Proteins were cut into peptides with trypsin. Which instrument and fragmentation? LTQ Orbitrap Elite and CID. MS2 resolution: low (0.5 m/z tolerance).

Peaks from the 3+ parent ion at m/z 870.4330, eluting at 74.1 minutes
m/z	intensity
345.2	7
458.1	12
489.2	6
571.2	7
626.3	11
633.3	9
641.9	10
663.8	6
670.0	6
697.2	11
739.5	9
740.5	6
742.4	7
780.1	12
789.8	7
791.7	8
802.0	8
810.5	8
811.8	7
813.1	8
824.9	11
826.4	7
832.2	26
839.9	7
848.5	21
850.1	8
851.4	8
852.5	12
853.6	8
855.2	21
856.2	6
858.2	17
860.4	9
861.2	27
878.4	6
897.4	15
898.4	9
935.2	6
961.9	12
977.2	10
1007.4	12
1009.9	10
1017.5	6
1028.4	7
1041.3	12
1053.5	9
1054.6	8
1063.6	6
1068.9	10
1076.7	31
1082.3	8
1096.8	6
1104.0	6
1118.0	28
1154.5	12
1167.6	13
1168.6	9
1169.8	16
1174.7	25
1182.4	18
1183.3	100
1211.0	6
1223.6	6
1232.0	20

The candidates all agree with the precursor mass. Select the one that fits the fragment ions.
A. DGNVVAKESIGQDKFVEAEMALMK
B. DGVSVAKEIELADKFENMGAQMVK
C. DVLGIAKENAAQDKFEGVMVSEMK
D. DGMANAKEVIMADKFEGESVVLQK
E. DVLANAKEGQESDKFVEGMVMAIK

The answer is DGVSVAKEIELADKFENMGAQMVK, option B. In terms of matched b and y ions, the counts are 4 for A, 19 for B, 7 for C, 8 for D and 6 for E.

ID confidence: highly likely, 90%
Peaks accounted for:
mz,ion
1076.7,y19 2+
832.2,y23 3+
1232.0,b23 2+
1182.4,b22 2+
1169.8,y21 2+
458.1,b5
780.1,y21 3+
1154.5,y10
1007.4,y9
1041.3,y18 2+
977.2,y17 2+
641.9,y11 2+
860.4,y8-H2O
1053.5,b20 2+
633.3,y6
791.7,y14 2+
802.0,b15 2+
1028.4,b10
878.4,y8
1017.5,b19 2+